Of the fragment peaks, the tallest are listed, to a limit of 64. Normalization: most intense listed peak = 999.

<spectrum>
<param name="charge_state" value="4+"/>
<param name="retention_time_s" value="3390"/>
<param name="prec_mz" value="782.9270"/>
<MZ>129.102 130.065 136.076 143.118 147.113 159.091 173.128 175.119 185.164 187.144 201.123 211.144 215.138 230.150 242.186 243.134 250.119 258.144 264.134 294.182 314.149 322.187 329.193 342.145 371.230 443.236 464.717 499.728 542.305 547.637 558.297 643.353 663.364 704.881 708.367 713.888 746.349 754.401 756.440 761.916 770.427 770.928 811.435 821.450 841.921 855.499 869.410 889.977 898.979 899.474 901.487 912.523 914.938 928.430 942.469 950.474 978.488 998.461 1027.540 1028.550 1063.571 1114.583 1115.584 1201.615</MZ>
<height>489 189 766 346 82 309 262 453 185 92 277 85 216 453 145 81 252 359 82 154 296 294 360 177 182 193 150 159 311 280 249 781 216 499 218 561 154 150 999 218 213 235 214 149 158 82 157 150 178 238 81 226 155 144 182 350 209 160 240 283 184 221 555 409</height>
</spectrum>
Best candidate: KYRIPAD(+57.02)VDPLTITSSLSSDGVLTVNGPR
Match probability: 35%
Could also be: (+57.02)-KYRIPADVDPLTITSSLSSDGVLTVNGPR - 30%; something else - 35%
Measured neutral mass: 3127.679 Da
Peak assignments for the leading candidate: 175.119 (y(1) +R), 329.193 (y(3) +GP), 443.236 (y(4) +N), 542.305 (y(5) +V), 643.353 (y(6) +T), 756.440 (y(7) +L), 855.499 (y(8) +V), 912.523 (y(9) +G), 1027.540 (y(10) +D), 1114.583 (y(11) +S), 1201.615 (y(12) +S), 901.487 (b(7)), 1115.584 (b(9) +VD), 558.297 (b(9)++), 663.364 (b(11)++ +PL), 713.888 (b(12)++ +T), 770.427 (b(13)++ +I), 547.637 (b(14)+++ +T), 704.881 (b(12)-H2O++), 761.916 (b(13)-NH3++), 898.979 (b(16)-H2O++), 899.474 (b(16)-NH3++), 173.128 (int SL-CO), 187.144 (int LT-CO), 201.123 (int SL), 211.144 (int IP), 215.138 (int LT), 371.230 (int GVLT), 136.076 (imm Y), 770.928 (b(13)++ iso1), 1028.550 (y(10) iso1)

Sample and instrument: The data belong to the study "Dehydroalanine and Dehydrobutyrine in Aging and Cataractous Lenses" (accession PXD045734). The sample analysed here came from Homo sapiens. Conditions of this sample: material: lens fiber cells; extract: urea-insoluble fraction; lens region: inner nucleus. Digest: trypsin. For these measurements the instrument was Q Exactive and fragmentation was done by HCD.